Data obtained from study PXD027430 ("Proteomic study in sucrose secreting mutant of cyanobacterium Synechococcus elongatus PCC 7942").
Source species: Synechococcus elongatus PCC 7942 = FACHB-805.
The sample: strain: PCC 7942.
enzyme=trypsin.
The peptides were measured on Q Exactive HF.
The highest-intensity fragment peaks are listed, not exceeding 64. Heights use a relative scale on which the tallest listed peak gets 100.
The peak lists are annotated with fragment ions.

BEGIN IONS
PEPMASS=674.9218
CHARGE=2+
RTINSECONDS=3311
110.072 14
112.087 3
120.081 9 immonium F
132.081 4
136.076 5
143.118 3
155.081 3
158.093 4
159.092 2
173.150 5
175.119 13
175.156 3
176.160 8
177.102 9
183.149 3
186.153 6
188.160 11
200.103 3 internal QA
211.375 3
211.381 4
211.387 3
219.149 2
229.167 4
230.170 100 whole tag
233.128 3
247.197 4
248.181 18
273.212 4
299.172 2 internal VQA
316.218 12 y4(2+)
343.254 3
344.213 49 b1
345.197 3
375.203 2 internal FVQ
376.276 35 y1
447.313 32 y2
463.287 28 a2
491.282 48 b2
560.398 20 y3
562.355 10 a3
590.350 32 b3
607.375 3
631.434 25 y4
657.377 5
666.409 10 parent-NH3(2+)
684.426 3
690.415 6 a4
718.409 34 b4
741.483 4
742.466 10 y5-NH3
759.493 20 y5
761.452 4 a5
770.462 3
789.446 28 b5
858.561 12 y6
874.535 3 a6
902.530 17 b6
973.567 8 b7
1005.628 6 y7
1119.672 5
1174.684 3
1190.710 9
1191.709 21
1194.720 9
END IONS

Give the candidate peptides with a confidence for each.
(tmt)-NFVQALAK(tmt)
Match probability: 99%
Also possible: none

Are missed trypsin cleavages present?
None were missed.